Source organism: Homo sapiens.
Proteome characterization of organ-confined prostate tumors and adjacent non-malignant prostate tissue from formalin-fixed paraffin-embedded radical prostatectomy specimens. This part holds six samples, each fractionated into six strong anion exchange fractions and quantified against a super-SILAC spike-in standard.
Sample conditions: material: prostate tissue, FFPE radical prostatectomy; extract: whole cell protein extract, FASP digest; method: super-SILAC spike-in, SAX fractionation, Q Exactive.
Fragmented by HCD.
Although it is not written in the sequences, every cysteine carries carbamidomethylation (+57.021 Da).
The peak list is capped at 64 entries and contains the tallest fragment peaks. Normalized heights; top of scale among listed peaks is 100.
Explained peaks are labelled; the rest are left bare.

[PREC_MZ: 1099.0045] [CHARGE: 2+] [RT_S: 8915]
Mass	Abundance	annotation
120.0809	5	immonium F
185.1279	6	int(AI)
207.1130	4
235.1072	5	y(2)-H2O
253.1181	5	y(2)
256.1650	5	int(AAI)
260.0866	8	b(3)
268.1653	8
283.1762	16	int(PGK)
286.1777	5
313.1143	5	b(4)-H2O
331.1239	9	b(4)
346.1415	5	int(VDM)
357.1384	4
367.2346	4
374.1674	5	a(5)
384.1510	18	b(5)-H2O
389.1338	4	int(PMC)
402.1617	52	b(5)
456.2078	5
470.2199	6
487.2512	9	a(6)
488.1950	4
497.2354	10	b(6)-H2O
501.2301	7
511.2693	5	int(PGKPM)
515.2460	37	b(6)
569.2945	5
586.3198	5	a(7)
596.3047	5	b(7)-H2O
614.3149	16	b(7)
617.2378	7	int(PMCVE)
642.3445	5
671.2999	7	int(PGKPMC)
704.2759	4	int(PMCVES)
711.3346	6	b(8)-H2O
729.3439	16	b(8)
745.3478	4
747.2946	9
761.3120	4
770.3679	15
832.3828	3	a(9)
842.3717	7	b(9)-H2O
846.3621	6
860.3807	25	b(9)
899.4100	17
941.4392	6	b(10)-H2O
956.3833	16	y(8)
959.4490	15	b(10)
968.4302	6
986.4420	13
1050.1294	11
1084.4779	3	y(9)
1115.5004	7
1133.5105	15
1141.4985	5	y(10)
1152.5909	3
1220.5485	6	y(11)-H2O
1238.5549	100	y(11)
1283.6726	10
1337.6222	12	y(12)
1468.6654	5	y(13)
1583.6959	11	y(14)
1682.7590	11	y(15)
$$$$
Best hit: SGDAAIVDMVPGKPMCVESFS
Reliability: very high
Not ruled out: n/a
Precursor error: +2.0 ppm
Bond coverage: 12 of 20
Precursor neutral mass: 2195.994 Da
Order not shown by the fragments: S1-D3, P14-S19, F20-S21